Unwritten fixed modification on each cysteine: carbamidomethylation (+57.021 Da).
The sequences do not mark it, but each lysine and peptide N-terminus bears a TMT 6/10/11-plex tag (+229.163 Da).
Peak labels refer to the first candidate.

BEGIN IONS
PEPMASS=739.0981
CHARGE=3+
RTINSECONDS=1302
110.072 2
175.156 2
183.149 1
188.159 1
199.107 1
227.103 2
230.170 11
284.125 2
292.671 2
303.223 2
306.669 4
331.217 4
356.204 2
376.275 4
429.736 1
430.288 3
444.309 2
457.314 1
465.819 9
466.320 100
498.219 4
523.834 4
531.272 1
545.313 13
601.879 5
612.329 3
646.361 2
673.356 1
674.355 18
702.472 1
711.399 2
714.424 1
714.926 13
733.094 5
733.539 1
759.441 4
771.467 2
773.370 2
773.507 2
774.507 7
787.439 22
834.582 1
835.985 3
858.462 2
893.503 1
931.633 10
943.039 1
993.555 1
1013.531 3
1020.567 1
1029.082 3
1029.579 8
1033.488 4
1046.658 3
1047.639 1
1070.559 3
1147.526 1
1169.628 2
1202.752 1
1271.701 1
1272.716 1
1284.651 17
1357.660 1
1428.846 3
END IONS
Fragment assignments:
376.275  y1 +K
733.539  y2 +K
834.582  y3 +T
931.633  y4 +P
466.320  y4++
1046.658  y5 +D
523.834  y5++
1202.752  y7 +GV
601.879  y7++
1428.846  y9 +PE
714.926  y9++
771.467  y10++ +L
835.985  y11++ +E
893.503  y12++ +D
943.039  y13++ +V
331.217  b1 +T
430.288  b2 +V
545.313  b3 +D
674.355  b4 +E
787.439  b5 +L
1013.531  b7 +PE
1070.559  b8 +G
1169.628  b9 +V
1284.651  b10 +D
457.314  y4-H2O++
303.223  a1
646.361  a4
759.441  a5
733.094  p-H2O+++
199.107  int PT
227.103  int PE
284.125  int PEG
498.219  int PEGVD
230.170  intact tag
Ranking: {"TVDELPEGVDPTKK": "99%"}
Modified residues: only the fixed ones | Elemental formula: C90[13C]12H170N19[15N]3O31 | Error: +0.4 ppm | Intensity explained: 79% | Source protein: Villin like (VILL, A0A8V1A0T5) | Location: 827-840 | Observed mass: 2214.272 Da

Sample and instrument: Sample from Gallus gallus. The protease here was trypsin. Which instrument and fragmentation? Q Exactive Plus and HCD.